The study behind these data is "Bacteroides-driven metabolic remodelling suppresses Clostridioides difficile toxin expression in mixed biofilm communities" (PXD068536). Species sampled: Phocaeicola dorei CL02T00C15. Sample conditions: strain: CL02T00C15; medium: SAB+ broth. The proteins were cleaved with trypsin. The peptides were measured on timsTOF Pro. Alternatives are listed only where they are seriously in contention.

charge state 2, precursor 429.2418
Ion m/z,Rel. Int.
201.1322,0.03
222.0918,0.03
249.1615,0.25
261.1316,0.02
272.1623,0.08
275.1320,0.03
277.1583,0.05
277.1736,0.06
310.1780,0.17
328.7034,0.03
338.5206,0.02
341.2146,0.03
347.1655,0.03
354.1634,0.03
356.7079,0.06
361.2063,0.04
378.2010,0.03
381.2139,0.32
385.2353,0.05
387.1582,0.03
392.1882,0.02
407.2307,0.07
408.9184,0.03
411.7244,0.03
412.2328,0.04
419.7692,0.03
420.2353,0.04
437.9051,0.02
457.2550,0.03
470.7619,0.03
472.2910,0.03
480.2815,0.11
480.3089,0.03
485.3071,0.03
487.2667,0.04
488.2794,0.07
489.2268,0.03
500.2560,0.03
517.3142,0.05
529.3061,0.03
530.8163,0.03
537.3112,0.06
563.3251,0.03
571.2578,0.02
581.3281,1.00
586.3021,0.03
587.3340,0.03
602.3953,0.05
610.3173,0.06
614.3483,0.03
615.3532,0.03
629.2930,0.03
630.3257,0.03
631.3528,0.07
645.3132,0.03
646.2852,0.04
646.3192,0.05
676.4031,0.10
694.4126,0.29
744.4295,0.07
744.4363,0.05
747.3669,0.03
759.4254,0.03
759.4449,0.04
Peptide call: YITVAYK
Confidence: very high
Competing matches: none close
Elemental formula: C42H64N8O11 | Monoisotopic mass: 856.4695 Da | Mass error: -0.5 ppm | Matched intensity: 56% | Bonds covered: 5 of 6
Fragment ions: a2+ = 249.1615; int TVA = 272.1623; b2+ = 277.1583; y2+ = 310.1780; b3+ = 378.2010; y3+ = 381.2139; parent-H2O++ = 420.2353; y4+ = 480.2815; y5-H2O+ = 563.3251; y5+ = 581.3281; y6-H2O+ = 676.4031; y6+ = 694.4126